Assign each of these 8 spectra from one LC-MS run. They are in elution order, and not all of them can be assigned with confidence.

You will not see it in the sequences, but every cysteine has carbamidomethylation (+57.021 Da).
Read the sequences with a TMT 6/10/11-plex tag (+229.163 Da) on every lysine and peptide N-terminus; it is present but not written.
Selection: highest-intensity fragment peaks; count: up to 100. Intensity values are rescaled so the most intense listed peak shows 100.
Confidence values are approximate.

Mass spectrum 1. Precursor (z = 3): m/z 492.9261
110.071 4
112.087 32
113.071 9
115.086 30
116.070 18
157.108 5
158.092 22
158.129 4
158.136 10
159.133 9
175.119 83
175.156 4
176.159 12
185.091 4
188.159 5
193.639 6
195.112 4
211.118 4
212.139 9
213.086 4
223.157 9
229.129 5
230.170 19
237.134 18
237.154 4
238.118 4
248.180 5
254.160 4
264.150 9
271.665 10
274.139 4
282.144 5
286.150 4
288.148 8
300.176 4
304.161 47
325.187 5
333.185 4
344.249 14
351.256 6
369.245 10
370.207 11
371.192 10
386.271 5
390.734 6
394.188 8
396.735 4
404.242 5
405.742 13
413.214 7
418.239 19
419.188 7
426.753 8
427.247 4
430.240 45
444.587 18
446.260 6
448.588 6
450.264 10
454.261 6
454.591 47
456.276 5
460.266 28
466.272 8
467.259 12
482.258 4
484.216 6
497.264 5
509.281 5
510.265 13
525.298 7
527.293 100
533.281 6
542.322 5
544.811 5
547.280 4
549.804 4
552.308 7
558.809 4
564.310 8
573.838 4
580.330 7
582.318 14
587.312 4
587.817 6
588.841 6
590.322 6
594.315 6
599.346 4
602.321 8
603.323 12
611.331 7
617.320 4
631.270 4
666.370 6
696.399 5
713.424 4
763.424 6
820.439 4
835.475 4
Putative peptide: RSS[+79.9663]GPRPPSAR, probability 80%; RS[+79.9663]SGPRPPSAR, probability 20%
Same sequence; the site is what is uncertain.
Species: Homo sapiens
Peak annotations for the first candidate: y5 at 527.293, y1 at 175.119, y4 at 430.240, imm. R-NH3 at 112.087, prec-H3PO4³⁺ at 460.266, y1-NH3 at 158.092, intact tag at 230.170, y5-NH3 at 510.265, b3-H3PO4²⁺ at 271.665, y5²⁺ at 264.150, b6-H3PO4²⁺ at 426.753, y4-NH3 at 413.214, b1²⁺ at 193.639, y6-NH3 at 666.370, y7-NH3 at 763.424, b2-NH3 at 456.276, b1 at 386.271, y5-H2O at 509.281, b5-H3PO4 at 696.399, y1-H2O at 157.108, y10-H3PO4²⁺ at 497.264, y2-NH3 at 229.129, b3-H3PO4 at 542.322, PPS internal at 282.144, b4-H3PO4 at 599.346, y8-NH3 at 820.439, y3 at 333.185, b4-H3PO4²⁺ at 300.176, b2²⁺ at 237.154

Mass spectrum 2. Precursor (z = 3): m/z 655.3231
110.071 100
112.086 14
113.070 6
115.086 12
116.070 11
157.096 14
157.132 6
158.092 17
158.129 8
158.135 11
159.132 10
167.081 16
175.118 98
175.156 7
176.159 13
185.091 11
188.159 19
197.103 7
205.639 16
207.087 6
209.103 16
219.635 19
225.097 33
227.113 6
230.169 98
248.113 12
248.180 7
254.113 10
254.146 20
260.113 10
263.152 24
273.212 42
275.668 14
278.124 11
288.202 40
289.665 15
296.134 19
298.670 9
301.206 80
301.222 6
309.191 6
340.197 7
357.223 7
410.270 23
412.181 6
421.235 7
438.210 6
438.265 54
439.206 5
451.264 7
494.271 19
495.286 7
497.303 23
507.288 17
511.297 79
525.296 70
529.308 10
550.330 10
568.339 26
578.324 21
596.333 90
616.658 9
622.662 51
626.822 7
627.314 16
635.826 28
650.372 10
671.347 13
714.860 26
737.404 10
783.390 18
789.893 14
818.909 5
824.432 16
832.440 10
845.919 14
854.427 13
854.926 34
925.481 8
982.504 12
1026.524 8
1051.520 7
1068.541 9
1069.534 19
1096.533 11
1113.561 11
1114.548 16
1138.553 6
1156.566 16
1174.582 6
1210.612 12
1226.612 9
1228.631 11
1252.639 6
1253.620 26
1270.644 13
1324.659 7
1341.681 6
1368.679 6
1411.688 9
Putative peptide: AHSAPSSGTSSRPGS[+79.9663]IR, probability 85%; AHSAPSSGTSS[+79.9663]RPGSIR, probability 5%
Same sequence; the site is what is uncertain.
Species: Homo sapiens
Order not shown by the fragments: P5-S15
Peak annotations for the first candidate: imm. H at 110.071, y1 at 175.118, intact tag at 230.169, b4 at 596.333, b1 at 301.206, y5-H3PO4 at 511.297, b3 at 525.296, b2 at 438.265, prec-H3PO4³⁺ at 622.662, a1 at 273.212, y2 at 288.202, HS internal at 225.097, y13-H3PO4²⁺ at 635.826, a4 at 568.339, y15-H3PO4²⁺ at 714.860, b3²⁺ at 263.152, a2 at 410.270, a3 at 497.303, b4-H2O at 578.324, b3-H2O²⁺ at 254.146, y5-H2O²⁺ at 296.134, b2²⁺ at 219.635, y16-H3PO4²⁺ at 783.390, b3-H2O at 507.288, y1-NH3 at 158.092, PS-H2O internal at 167.081, b4-H2O²⁺ at 289.665, imm. R-NH3 at 112.086, PS-CO internal at 157.096, b15-H3PO4²⁺ at 789.893, y13-H3PO4 at 1270.644, y14-H3PO4²⁺ at 671.347, PS internal at 185.091, b4²⁺ at 298.670, y3-H3PO4 at 357.223, HS-CO internal at 197.103, y8-H3PO4²⁺ at 421.235, HS-H2O internal at 207.087, y14-H3PO4 at 1341.681

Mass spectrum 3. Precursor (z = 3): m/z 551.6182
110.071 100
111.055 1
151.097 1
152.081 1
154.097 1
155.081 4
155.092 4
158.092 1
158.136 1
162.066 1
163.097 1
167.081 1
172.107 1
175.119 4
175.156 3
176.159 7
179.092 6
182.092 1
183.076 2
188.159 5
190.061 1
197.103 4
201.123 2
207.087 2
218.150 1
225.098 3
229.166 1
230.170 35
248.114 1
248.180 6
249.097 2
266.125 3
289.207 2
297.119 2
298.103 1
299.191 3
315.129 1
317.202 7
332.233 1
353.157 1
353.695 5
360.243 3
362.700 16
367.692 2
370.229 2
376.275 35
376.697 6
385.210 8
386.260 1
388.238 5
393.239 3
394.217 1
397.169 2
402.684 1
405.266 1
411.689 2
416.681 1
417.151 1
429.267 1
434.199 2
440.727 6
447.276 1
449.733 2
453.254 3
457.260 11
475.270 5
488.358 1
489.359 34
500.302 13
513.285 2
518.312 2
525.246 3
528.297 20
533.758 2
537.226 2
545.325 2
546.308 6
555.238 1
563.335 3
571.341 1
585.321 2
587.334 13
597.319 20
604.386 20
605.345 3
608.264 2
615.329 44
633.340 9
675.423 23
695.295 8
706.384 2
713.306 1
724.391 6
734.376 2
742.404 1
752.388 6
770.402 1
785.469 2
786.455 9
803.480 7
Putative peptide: SAS[+79.9663]ASHQADIK, probability 70%; S[+79.9663]ASASHQADIK, probability 15%; SASAS[+79.9663]HQADIK, probability 15%
Same sequence; the site is what is uncertain.
Species: Homo sapiens
Peak annotations for the first candidate: imm. H at 110.071, b5-H3PO4 at 615.329, intact tag at 230.170, y1 at 376.275, y2 at 489.359, y4 at 675.423, b4-H3PO4 at 528.297, y3 at 604.386, b3-H3PO4 at 457.260, y5-NH3 at 786.455, b5-H2O at 695.295, y5 at 803.480, b1 at 317.202, b6-H3PO4 at 752.388, b6-H3PO4²⁺ at 376.697, b7-H3PO4²⁺ at 440.727, b2 at 388.238, SH-CO internal at 197.103, SH internal at 225.098, HQ internal at 266.125, a2 at 360.243, y5-H2O²⁺ at 393.239, a1 at 289.207, b3-H2O at 537.226, b9-H3PO4²⁺ at 533.758, b2-H2O at 370.229, b4-H2O at 608.264, y5-H2O at 785.469, SH-H2O internal at 207.087, QAD internal at 315.129, b5 at 713.306, b6-H2O²⁺ at 416.681, SHQ internal at 353.157, b3 at 555.238

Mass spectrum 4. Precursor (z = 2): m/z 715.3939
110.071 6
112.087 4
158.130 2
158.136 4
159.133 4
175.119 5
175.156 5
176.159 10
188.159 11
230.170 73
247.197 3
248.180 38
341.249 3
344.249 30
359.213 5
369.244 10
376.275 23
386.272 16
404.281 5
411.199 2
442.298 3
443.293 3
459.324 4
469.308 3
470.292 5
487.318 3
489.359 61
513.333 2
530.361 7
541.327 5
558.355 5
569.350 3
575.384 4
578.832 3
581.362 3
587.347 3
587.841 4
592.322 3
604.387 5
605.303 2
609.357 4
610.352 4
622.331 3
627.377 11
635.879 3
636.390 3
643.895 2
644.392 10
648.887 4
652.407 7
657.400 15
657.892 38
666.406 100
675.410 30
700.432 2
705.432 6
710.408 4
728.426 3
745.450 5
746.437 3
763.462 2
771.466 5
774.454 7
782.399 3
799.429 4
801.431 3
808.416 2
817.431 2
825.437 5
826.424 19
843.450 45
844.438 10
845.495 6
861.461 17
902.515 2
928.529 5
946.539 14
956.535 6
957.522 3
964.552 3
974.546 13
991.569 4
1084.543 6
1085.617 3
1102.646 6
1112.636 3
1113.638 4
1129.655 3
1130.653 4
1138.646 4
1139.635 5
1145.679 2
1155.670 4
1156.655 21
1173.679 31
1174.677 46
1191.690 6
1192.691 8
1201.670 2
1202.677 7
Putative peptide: RTAS[+79.9663]TDLK, probability 95%
Species: Homo sapiens
Order not shown by the fragments: none
Peak annotations: prec-H3PO4²⁺ at 666.406, intact tag at 230.170, y2 at 489.359, b6-H3PO4 at 843.450, y1 at 376.275, b1 at 386.272, y7-H3PO4 at 946.539, b4-H3PO4 at 627.377, y5-H3PO4 at 774.454, a3 at 530.361, y6-H3PO4 at 845.495, b7-H3PO4 at 956.535, y4 at 705.432, b3 at 558.355, b3-NH3 at 541.327, b2-NH3 at 470.292, y3 at 604.387, a2 at 459.324, imm. R-NH3 at 112.087, b2-H2O at 469.308, b2 at 487.318, b5-H3PO4 at 728.426

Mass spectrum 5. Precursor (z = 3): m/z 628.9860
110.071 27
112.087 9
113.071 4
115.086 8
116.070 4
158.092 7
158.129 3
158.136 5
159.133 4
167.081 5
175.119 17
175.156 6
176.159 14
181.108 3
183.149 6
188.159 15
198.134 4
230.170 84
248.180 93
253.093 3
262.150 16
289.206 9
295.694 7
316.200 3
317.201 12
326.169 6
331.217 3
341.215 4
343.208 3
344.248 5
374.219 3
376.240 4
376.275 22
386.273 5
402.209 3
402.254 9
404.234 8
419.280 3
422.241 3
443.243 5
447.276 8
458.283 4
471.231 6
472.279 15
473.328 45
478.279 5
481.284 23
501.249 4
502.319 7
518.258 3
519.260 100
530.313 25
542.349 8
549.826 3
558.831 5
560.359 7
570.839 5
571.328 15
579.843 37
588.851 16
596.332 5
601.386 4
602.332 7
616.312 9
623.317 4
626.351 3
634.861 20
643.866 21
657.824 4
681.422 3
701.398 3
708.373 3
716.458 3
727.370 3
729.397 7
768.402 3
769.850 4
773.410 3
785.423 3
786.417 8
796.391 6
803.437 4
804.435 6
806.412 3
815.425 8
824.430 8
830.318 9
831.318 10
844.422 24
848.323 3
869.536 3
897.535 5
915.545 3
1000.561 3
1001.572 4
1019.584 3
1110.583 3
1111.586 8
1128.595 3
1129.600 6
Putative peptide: SSDPLDS[+79.9663]GTRSPK, probability 55%; SSDPLDSGT[+79.9663]RSPK, probability 30%; SSDPLDSGTRS[+79.9663]PK, probability 10%
Same sequence; the site is what is uncertain.
Species: Homo sapiens
Peak annotations for the first candidate: b3 at 519.260, intact tag at 230.170, y2 at 473.328, b6 at 844.422, y1 at 376.275, y10-H3PO4²⁺ at 634.861, y7-H3PO4²⁺ at 472.279, b1 at 317.201, b4 at 616.312, imm. R-NH3 at 112.087, a1 at 289.206, b2 at 404.234, y3-H2O at 542.349, y3 at 560.359, b5 at 729.397, DPL internal at 326.169, prec-H3PO4³⁺ at 596.332, b11-H3PO4²⁺ at 657.824, a2 at 376.240, b3-H2O at 501.249, y4 at 716.458, GTRS internal at 402.209, a5 at 701.398

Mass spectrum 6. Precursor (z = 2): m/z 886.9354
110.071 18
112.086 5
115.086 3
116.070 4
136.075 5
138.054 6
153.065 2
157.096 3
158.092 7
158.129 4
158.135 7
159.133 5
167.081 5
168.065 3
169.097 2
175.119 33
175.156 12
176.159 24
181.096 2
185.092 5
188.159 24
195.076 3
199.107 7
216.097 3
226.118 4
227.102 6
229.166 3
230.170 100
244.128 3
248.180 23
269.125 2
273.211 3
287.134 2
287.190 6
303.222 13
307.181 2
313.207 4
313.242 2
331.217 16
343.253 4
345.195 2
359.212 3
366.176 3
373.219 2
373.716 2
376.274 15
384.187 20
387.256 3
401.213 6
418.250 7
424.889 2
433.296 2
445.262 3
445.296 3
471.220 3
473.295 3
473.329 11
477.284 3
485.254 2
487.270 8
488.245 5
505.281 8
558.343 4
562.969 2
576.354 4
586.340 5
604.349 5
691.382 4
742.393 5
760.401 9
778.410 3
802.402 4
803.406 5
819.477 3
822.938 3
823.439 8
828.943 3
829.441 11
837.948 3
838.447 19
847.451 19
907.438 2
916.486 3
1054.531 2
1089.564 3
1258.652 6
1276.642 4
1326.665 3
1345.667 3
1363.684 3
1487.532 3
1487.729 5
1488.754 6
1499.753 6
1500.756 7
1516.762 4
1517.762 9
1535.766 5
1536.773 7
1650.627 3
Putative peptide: TSSVSS[+79.9663]ISQVSPER, probability 85%; TSSVSSIS[+79.9663]QVSPER, probability 10%
Same sequence; the site is what is uncertain.
Species: Homo sapiens
Order not shown by the fragments: S6-I7, S8-V10, P12-E13
Peak annotations for the first candidate: intact tag at 230.170, y1 at 175.119, y3-NH3 at 384.187, b1 at 331.217, a1 at 303.222, b6-H3PO4 at 760.401, b3-H2O at 487.270, b3 at 505.281, y1-NH3 at 158.092, b2 at 418.250, y3 at 401.213, b4-H2O at 586.340, imm. R-NH3 at 112.086, b4 at 604.349, y4 at 488.245, y7 at 802.402, a4 at 576.354, b5 at 691.382, a3 at 477.284, prec-H3PO4²⁺ at 837.948, y4-NH3 at 471.220, y2-NH3 at 287.134

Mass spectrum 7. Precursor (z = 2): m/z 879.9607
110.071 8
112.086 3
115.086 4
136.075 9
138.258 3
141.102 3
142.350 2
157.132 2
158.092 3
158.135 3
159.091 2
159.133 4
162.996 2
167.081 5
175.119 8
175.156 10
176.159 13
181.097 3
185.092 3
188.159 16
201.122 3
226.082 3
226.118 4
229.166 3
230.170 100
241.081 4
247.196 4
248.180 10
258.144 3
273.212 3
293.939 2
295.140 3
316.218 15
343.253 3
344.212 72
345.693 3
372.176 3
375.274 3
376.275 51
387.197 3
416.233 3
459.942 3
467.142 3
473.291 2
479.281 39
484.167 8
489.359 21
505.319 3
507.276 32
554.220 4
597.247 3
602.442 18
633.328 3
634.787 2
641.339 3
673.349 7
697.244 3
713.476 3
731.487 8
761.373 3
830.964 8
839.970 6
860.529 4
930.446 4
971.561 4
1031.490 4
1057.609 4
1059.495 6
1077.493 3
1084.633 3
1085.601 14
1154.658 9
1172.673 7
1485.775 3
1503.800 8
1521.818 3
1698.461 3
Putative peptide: NYPS[+79.9663]QEELIK, probability 99%
Species: Homo sapiens
Order not shown by the fragments: P3-Q5
Peak annotations: intact tag at 230.170, b1 at 344.212, y1 at 376.275, a2 at 479.281, b2 at 507.276, y2 at 489.359, y3 at 602.442, a1 at 316.218, imm. Y at 136.075, y8-H3PO4 at 1154.658, prec-H3PO4²⁺ at 830.964, y4 at 731.487, b4-H3PO4 at 673.349, b7-H3PO4 at 1059.495, y6-NH3 at 971.561, y7-H3PO4 at 1057.609, y5 at 860.529, b6-H3PO4 at 930.446, y4-H2O at 713.476, EEL internal at 372.176

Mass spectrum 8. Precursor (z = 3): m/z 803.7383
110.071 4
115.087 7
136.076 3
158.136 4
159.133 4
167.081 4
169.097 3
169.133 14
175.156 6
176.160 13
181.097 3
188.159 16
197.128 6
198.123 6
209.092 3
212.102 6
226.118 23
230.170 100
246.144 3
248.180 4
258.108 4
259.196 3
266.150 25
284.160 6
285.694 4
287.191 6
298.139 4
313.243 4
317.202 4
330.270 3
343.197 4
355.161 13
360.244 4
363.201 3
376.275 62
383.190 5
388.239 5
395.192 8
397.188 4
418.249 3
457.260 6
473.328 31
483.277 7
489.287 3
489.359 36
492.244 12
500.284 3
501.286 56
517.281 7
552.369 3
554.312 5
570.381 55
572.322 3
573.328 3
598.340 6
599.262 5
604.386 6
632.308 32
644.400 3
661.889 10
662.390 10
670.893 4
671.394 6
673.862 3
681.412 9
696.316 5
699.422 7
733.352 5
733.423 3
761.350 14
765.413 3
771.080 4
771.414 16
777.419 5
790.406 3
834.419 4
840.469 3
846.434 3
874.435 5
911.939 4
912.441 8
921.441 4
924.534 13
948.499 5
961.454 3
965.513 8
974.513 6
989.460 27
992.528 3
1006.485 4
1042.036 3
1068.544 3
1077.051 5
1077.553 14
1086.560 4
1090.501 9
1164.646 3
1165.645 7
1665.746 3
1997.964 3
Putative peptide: GTEDELDKYS[+79.9663]EDLK, probability 99%
Species: Homo sapiens
Order not shown by the fragments: Y9-S10
Peak annotations: intact tag at 230.170, y1 at 376.275, y2 at 489.359, b4 at 632.308, b7 at 989.460, b5 at 761.350, y7-H3PO4²⁺ isotope at 662.390, y7-H3PO4²⁺ at 661.889, b12-H3PO4²⁺ isotope at 912.441, y6-H3PO4 at 965.513, b3 at 517.281, b1 at 287.191, y3 at 604.386, a5 at 733.352, b6 at 874.435, b2 at 388.239, prec-H3PO4³⁺ at 771.080, a2 at 360.244, b12-H3PO4²⁺ at 911.939, b8²⁺ at 673.862, a3 at 489.287, imm. Y at 136.076, y4 at 733.423, y10-H3PO4²⁺ at 840.469, a6 at 846.434, a1 at 259.196

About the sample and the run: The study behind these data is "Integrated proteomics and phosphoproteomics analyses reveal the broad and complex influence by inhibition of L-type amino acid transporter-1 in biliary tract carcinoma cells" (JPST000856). Sample species: Homo sapiens. Sample details: strain: KKU-100; material: biliary tract cancer cells; extract: IMAC phosphopeptide enrichment. The peptides come from proteins digested with trypsin. Data acquired on Q Exactive.